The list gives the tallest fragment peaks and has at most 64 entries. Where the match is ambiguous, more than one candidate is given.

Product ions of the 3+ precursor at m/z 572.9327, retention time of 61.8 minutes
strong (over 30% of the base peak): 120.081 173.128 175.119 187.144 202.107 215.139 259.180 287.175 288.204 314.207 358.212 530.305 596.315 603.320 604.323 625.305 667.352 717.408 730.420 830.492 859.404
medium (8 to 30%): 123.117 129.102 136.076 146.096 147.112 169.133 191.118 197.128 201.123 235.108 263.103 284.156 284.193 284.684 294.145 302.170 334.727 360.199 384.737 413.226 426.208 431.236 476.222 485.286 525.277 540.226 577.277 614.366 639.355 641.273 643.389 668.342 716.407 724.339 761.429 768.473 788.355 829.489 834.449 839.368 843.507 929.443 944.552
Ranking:
* GRPDVAAFDFTSM[Oxidation]MR (0.50)
* GRPDVAAFDFTSMM[Oxidation]R (0.45)
These differ only in where the modification sits.
From protein: [F-actin]-monooxygenase MICAL1 (Mical1, Q8VDP3) | Protein positions: 357-371 | Species: Mus musculus
Fragment annotation (first sequence):
- 175.12: y(1)
- 540.23: y(4)
- 641.27: y(5)
- 426.21: b(4)
- 525.28: b(5)
- 596.32: b(6)
- 667.35: b(7)
- 929.44: b(9)
- 577.28: y(5)-CH4SO
- 724.34: y(6)-CH4SO
- 839.37: y(7)-CH4SO
- 639.36: a(7)
- 120.08: imm F
Apparently also in the isolation window: SLTISIVAGAGR/2 at m/z 572.84, with b(2) 201.12, b(3) 302.17, y(4) 360.20, y(5) 431.24, y(6) 530.31, y(7) 643.39, y(8) 730.42, y(9) 843.51, y(10) 944.55

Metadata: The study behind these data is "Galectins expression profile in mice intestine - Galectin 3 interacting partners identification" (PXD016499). The sample was sourced from Mus musculus. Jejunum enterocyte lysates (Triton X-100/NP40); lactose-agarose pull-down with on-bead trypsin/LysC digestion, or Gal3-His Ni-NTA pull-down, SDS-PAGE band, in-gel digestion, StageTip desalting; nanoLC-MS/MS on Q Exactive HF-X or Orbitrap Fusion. Recorded for this sample: strain: C57BL/6; material: jejunum enterocytes. For digestion, trypsin was used. Fragmentation was carried out by HCD.